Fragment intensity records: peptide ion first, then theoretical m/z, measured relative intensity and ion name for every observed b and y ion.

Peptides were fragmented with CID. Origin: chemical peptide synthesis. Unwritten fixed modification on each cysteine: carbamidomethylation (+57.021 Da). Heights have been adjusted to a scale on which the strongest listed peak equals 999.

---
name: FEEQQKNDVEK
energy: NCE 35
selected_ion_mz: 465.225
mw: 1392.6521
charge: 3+
Mz: [1118.511, 1019.443, 988.506, 904.416, 860.447, 790.373, 732.389, 662.278, 624.281, 623.799, 604.294, 559.759, 559.278, 534.219, 510.225, 494.757, 490.251, 452.712, 430.727, 406.161, 395.690, 375.224, 366.698, 302.650, 277.118, 276.155, 245.629, 188.116, 147.113]
intensity: [1, 3, 1, 1, 4, 6, 8, 18, 538, 538, 61, 999, 999, 15, 51, 20, 18, 5, 11, 18, 3, 63, 20, 2, 168, 10, 1, 1, 12]
assignment: ["b9", "b8", "y8", "b7", "y7", "b6", "y6", "b5", "b10++", "y10++", "y5", "b9++", "y9++", "b4", "b8++", "y8++", "y4", "b7++", "y7++", "b3", "b6++", "y3", "y6++", "y5++", "b2", "y2", "y4++", "y3++", "y1"]

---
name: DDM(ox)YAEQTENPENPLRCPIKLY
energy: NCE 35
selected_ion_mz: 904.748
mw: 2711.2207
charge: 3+
Mz: [1919.808, 1843.937, 1763.707, 1553.570, 1499.804, 1439.527, 1402.751, 1310.484, 1273.708, 1266.081, 1241.591, 1213.431, 1209.539, 1168.073, 1159.666, 1145.491, 1099.388, 1088.949, 1086.541, 1051.023, 1040.423, 986.501, 970.346, 960.407, 949.529, 922.472, 871.948, 869.298, 807.427, 793.428, 750.406, 741.240, 637.358, 633.397, 612.197, 580.336, 541.160, 536.344, 475.268, 423.260, 397.217, 378.097, 317.202, 295.165]
intensity: [1, 1, 3, 12, 6, 13, 6, 7, 17, 25, 43, 66, 66, 611, 111, 88, 66, 95, 999, 522, 15, 621, 92, 108, 14, 481, 362, 219, 415, 81, 563, 144, 109, 33, 154, 109, 86, 6, 21, 48, 8, 153, 2, 15]
assignment: ["b16", "y15", "b15", "b13", "y12", "b12", "y11", "b11", "y10", "b21++", "y20++", "b10", "b20++", "y19++", "y9", "b19++", "b9", "b18++", "y18++", "y17++", "b17++", "y16++", "b8", "b16++", "y7", "y15++", "y14++", "b7", "y13++", "y6", "y12++", "b6", "y10++", "y5", "b5", "y9++", "b4", "y4", "y7++", "y3", "y6++", "b3", "y5++", "y2"]

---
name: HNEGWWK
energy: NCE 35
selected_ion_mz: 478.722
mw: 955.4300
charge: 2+
Mz: [819.378, 810.332, 705.336, 624.253, 576.293, 519.271, 438.173, 410.193, 405.670, 381.152, 353.171, 333.192, 312.630, 252.109, 147.113]
intensity: [999, 498, 455, 359, 212, 21, 31, 12, 9, 80, 2, 213, 4, 231, 67]
assignment: ["y6", "b6", "y5", "b5", "y4", "y3", "b4", "y6++", "b6++", "b3", "y5++", "y2", "b5++", "b2", "y1"]

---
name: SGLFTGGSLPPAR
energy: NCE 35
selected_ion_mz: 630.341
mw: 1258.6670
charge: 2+
Mz: [1115.621, 1085.563, 1014.525, 1002.537, 917.473, 855.468, 820.420, 754.421, 707.336, 697.399, 640.378, 620.304, 586.825, 563.282, 558.314, 553.346, 506.261, 501.772, 440.262, 428.238, 405.213, 349.203, 343.209, 320.692, 258.145, 246.156]
intensity: [1, 18, 2, 47, 19, 202, 376, 234, 42, 87, 46, 43, 9, 40, 22, 100, 65, 58, 999, 5, 35, 7, 27, 1, 32, 2]
assignment: ["y11", "b12", "b11", "y10", "b10", "y9", "b9", "y8", "b8", "y7", "y6", "b7", "y12++", "b6", "y11++", "y5", "b5", "y10++", "y4", "y9++", "b4", "y7++", "y3", "y6++", "b3", "y2"]

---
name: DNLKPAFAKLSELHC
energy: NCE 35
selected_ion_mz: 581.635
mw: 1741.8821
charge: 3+
Mz: [1427.789, 1314.705, 1272.641, 1185.663, 1175.588, 1104.551, 1098.631, 985.547, 957.482, 886.445, 857.452, 814.435, 786.414, 782.928, 758.350, 757.413, 714.398, 700.871, 657.856, 645.266, 639.346, 636.824, 593.335, 588.298, 568.309, 558.234, 552.779, 549.819, 493.277, 479.245, 471.256, 443.726, 429.229, 429.191, 393.711, 379.679, 343.161, 323.137, 320.177, 316.107, 236.132, 230.077, 215.099, 179.048]
intensity: [4, 1, 13, 2, 7, 14, 7, 106, 130, 98, 356, 3, 131, 999, 919, 180, 212, 366, 139, 741, 69, 695, 24, 15, 13, 118, 71, 197, 28, 66, 28, 171, 345, 345, 5, 66, 153, 2, 2, 208, 1, 285, 1, 114]
assignment: ["b13", "b12", "y11", "b11", "y10", "y9", "b10", "b9", "y8", "y7", "b8", "y14++", "b7", "b14++", "y6", "y13++", "b13++", "y12++", "b12++", "y5", "b6", "y11++", "b11++", "y10++", "b5", "y4", "y9++", "b10++", "b9++", "y8++", "b4", "y7++", "b8++", "y3", "b7++", "y6++", "b3", "y5++", "b6++", "y2", "b4++", "b2", "y3++", "y1"]

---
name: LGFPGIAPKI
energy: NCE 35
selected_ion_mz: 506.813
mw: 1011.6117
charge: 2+
Mz: [899.535, 881.524, 842.513, 753.429, 695.445, 656.377, 598.392, 585.340, 541.371, 472.255, 450.271, 441.266, 428.287, 421.760, 415.234, 357.250, 348.226, 318.181, 271.189, 260.197, 171.113]
intensity: [66, 20, 56, 13, 999, 153, 80, 187, 25, 27, 30, 39, 227, 478, 35, 205, 317, 199, 1, 35, 28]
assignment: ["y9", "b9", "y8", "b8", "y7", "b7", "y6", "b6", "y5", "b5", "y9++", "b9++", "y4", "y8++", "b4", "y3", "y7++", "b3", "y5++", "y2", "b2"]

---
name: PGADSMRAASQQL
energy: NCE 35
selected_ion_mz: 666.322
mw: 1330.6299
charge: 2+
Mz: [1234.584, 1200.543, 1177.563, 1106.526, 1072.484, 991.499, 944.425, 904.467, 857.393, 786.356, 773.426, 715.319, 617.796, 617.325, 600.775, 589.285, 559.218, 546.288, 536.746, 496.253, 475.251, 472.716, 452.737, 429.200, 428.178, 388.219, 387.217, 358.163, 341.146, 260.160, 226.119]
intensity: [16, 5, 13, 90, 354, 231, 280, 47, 30, 23, 13, 7, 72, 72, 999, 28, 28, 67, 288, 27, 28, 58, 10, 24, 18, 52, 10, 7, 223, 95, 58]
assignment: ["y12", "b12", "y11", "y10", "b11", "y9", "b10", "y8", "b9", "b8", "y7", "b7", "y12++", "y6", "b12++", "y11++", "b6", "y5", "b11++", "y9++", "y4", "b10++", "y8++", "b9++", "b5", "y3", "y7++", "b7++", "b4", "y2", "b3"]

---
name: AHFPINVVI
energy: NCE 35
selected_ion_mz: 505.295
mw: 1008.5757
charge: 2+
Mz: [878.488, 801.487, 779.420, 680.352, 654.419, 566.309, 557.366, 469.777, 453.224, 444.282, 439.748, 390.214, 356.172, 340.679, 330.239, 231.170, 227.116, 209.103]
intensity: [70, 1, 195, 10, 3, 9, 1, 1, 1, 4, 999, 265, 3, 2, 4, 62, 1, 1]
assignment: ["b8", "y7", "b7", "b6", "y6", "b5", "y5", "y8++", "b4", "y4", "b8++", "b7++", "b3", "b6++", "y3", "y2", "b4++", "b2"]

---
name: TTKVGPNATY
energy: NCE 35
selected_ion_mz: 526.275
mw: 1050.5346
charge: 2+
Mz: [950.494, 870.468, 849.446, 769.420, 721.352, 698.383, 622.283, 584.340, 565.262, 487.287, 475.751, 468.209, 435.738, 430.266, 425.227, 385.214, 354.166, 349.695, 331.198, 292.674, 283.129, 244.147, 203.103, 182.081]
intensity: [35, 721, 999, 605, 578, 144, 523, 25, 581, 580, 91, 24, 881, 488, 63, 119, 74, 15, 249, 1, 538, 4, 292, 399]
assignment: ["y9", "b9", "y8", "b8", "y7", "b7", "y6", "b6", "y5", "b5", "y9++", "y4", "b9++", "b4", "y8++", "b8++", "y3", "b7++", "b3", "b6++", "y2", "b5++", "b2", "y1"]

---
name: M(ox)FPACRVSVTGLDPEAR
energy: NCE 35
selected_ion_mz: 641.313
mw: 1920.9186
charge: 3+
Mz: [1335.655, 1222.571, 1165.549, 1143.600, 1064.502, 1044.532, 965.433, 957.500, 887.949, 878.401, 874.411, 858.432, 838.892, 814.415, 779.333, 774.371, 765.888, 757.384, 730.370, 725.844, 700.362, 668.331, 650.354, 623.232, 611.789, 587.278, 583.278, 572.304, 532.754, 522.770, 483.220, 479.254, 472.251, 463.201, 439.704, 429.719, 392.164, 390.170, 379.196, 375.199, 295.111, 294.143, 246.156, 236.629, 188.103]
intensity: [1, 2, 6, 4, 38, 14, 15, 27, 40, 19, 22, 166, 24, 999, 17, 22, 24, 225, 40, 229, 77, 78, 21, 203, 77, 130, 255, 13, 105, 10, 44, 20, 222, 12, 36, 54, 5, 6, 11, 5, 79, 6, 29, 9, 1]
assignment: ["b12", "b11", "b10", "y11", "b9", "y10", "b8", "y9", "y16++", "b7", "b16++", "y8", "b15++", "y15++", "b6", "b14++", "y14++", "y7", "y13++", "b13++", "y6", "b12++", "y12++", "b5", "b11++", "y5", "b10++", "y11++", "b9++", "y10++", "b8++", "y9++", "y4", "b4", "b7++", "y8++", "b3", "b6++", "y7++", "y3", "b2", "y5++", "y2", "y4++", "y3++"]

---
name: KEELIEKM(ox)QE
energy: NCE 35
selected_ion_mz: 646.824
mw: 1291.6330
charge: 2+
Mz: [1164.545, 1145.587, 1035.503, 1017.529, 906.460, 870.493, 793.376, 742.398, 680.292, 613.356, 582.776, 573.297, 551.249, 518.255, 509.268, 500.271, 453.734, 423.154, 397.192, 387.187, 371.703, 340.650, 307.181, 276.119, 258.145]
intensity: [469, 22, 468, 344, 391, 616, 599, 721, 999, 954, 346, 465, 723, 100, 67, 327, 22, 334, 14, 198, 122, 15, 8, 189, 421]
assignment: ["y9", "b9", "y8", "b8", "y7", "b7", "y6", "b6", "y5", "b5", "y9++", "b9++", "y4", "y8++", "b8++", "b4", "y7++", "y3", "y6++", "b3", "b6++", "y5++", "b5++", "y2", "b2"]

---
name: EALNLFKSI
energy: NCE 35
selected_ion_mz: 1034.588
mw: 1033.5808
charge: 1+
Mz: [905.545, 903.493, 834.508, 816.461, 721.424, 688.366, 607.381, 541.298, 494.297, 428.214, 347.229, 314.171]
intensity: [142, 999, 106, 160, 159, 559, 83, 250, 193, 111, 154, 12]
assignment: ["y8", "b8", "y7", "b7", "y6", "b6", "y5", "b5", "y4", "b4", "y3", "b3"]

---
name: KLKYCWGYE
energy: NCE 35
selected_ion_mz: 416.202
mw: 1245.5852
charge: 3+
Mz: [1099.539, 936.476, 879.455, 877.319, 714.255, 693.375, 559.752, 554.225, 550.273, 533.345, 503.210, 468.742, 440.231, 370.281, 368.145, 347.191, 311.124, 267.176, 242.186, 148.060]
intensity: [1, 1, 1, 1, 1, 2, 8, 2, 999, 9, 3, 66, 7, 8, 7, 4, 10, 1, 14, 127]
assignment: ["b8", "b7", "b6", "y6", "y5", "b5", "y8++", "y4", "b8++", "b4", "y7++", "b7++", "b6++", "b3", "y3", "b5++", "y2", "b4++", "b2", "y1"]